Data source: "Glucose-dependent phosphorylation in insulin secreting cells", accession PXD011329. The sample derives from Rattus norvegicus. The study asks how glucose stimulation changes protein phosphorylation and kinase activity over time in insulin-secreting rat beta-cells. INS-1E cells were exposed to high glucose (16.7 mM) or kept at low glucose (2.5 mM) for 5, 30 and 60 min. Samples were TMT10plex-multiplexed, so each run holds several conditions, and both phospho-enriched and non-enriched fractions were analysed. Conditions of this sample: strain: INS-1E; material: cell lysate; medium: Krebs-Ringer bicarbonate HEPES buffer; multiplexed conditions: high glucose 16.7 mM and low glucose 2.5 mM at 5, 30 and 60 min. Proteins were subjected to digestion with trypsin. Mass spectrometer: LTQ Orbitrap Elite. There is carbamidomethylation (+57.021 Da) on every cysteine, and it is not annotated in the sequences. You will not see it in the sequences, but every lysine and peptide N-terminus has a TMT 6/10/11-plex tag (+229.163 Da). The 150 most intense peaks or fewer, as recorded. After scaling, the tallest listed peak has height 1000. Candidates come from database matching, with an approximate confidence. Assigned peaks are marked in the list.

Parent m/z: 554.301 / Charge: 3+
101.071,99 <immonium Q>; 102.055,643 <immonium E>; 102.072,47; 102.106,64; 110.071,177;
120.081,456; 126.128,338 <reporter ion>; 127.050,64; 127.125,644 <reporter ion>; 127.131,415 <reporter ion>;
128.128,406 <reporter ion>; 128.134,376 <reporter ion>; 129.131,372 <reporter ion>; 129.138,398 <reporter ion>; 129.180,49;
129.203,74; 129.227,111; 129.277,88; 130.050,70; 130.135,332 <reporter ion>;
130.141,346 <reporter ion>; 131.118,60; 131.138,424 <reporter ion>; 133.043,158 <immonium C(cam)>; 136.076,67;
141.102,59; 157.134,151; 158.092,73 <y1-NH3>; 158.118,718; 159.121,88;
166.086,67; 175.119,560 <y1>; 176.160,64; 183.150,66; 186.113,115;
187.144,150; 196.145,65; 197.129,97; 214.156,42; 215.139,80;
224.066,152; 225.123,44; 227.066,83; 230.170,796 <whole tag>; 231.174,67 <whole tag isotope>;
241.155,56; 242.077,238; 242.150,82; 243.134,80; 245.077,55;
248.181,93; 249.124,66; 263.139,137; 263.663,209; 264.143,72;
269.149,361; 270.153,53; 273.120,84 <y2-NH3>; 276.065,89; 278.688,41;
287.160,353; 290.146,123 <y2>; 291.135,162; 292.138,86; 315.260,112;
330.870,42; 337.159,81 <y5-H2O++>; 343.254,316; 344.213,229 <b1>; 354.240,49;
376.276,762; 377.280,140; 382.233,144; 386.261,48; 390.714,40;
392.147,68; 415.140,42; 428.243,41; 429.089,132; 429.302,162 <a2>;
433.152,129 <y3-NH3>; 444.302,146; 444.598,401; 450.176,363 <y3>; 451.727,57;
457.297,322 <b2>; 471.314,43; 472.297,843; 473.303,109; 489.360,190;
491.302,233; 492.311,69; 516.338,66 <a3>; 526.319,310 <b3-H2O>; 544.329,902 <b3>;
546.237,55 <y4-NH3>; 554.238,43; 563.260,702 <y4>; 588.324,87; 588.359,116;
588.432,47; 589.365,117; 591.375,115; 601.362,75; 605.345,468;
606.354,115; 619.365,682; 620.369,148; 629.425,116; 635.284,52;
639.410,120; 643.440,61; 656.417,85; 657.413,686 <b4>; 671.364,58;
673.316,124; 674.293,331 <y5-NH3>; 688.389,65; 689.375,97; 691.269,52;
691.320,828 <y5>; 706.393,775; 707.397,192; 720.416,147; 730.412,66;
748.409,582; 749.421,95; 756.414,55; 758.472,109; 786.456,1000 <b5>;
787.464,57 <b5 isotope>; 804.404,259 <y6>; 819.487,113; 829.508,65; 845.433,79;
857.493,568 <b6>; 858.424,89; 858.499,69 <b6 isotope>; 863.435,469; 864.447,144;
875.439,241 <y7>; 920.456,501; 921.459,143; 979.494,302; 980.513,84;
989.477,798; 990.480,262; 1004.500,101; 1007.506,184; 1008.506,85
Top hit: NLSLEAIQLCDR
Assignment confidence: 99%
Modified residues: only the fixed ones
Elemental formula: C67[13C]4H122N19[15N]O23S
Calculated monoisotopic mass: 1659.8817 Da
Share of listed intensity explained: 44%
Backbone bonds with an ion: 11 of 11
Species: Rattus norvegicus
Precursor neutral mass: 1659.881 Da
Residues the ladder does not order: none